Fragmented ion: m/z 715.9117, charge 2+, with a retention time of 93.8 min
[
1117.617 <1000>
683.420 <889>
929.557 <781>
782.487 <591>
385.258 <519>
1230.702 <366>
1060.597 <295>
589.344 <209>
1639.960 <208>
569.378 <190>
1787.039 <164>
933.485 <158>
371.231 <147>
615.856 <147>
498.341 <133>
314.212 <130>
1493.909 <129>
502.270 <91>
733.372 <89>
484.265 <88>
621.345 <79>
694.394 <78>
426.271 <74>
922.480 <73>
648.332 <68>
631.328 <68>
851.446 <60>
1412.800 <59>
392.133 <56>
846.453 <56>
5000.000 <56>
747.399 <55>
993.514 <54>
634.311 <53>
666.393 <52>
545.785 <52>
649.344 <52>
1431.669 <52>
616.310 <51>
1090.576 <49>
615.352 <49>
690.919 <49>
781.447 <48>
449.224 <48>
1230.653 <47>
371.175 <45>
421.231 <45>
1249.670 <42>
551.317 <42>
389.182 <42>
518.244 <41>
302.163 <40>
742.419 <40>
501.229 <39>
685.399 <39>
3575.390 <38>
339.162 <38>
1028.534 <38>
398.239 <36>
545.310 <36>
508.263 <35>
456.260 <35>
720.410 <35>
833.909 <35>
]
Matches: {"SIIGMFVNAIPLR": "70%", "SLIGMFVNAIPLR": "5%", "SIIGMFVNAIPIR": "5%", "SIIGMFVNALPLR": "5%"}
These differ only by I and L, which have the same mass.
Measured neutral mass: 1429.809 Da
Peaks accounted for (top candidate):
[
1117.617 <1000> <y10>
683.420 <889> <y6>
929.557 <781> <y8>
782.487 <591> <y7>
385.258 <519> <y3>
1230.702 <366> <y11>
1060.597 <295> <y9>
589.344 <209> <unknown>
1639.960 <208> <unknown>
569.378 <190> <y5>
1787.039 <164> <unknown>
933.485 <158> <b9>
371.231 <147> <b4>
615.856 <147> <y11++>
498.341 <133> <y4>
314.212 <130> <b3>
1493.909 <129> <unknown>
502.270 <91> <b5>
733.372 <89> <unknown>
484.265 <88> <b5-H2O>
621.345 <79> <a6>
694.394 <78> <unknown>
426.271 <74> <unknown>
922.480 <73> <unknown>
648.332 <68> <unknown>
631.328 <68> <b6-H2O>
851.446 <60> <unknown>
1412.800 <59> <unknown>
392.133 <56> <unknown>
846.453 <56> <unknown>
5000.000 <56> <unknown>
747.399 <55> <unknown>
993.514 <54> <unknown>
634.311 <53> <unknown>
666.393 <52> <y6-NH3>
545.785 <52> <unknown>
649.344 <52> <b6>
1431.669 <52> <unknown>
616.310 <51> <unknown>
1090.576 <49> <unknown>
615.352 <49> <unknown>
690.919 <49> <unknown>
781.447 <48> <unknown>
449.224 <48> <int IGMF>
1230.653 <47> <unknown>
371.175 <45> <unknown>
421.231 <45> <unknown>
1249.670 <42> <unknown>
551.317 <42> <unknown>
389.182 <42> <unknown>
518.244 <41> <unknown>
302.163 <40> <unknown>
742.419 <40> <unknown>
501.229 <39> <unknown>
685.399 <39> <unknown>
3575.390 <38> <unknown>
339.162 <38> <unknown>
1028.534 <38> <unknown>
398.239 <36> <int VNAI>
545.310 <36> <unknown>
508.263 <35> <unknown>
456.260 <35> <unknown>
720.410 <35> <unknown>
833.909 <35> <unknown>
]

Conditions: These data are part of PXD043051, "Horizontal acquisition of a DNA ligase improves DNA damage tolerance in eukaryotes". Taxonomy: Adineta vaga. Digestion protease: trypsin. The measurements were made on timsTOF Pro.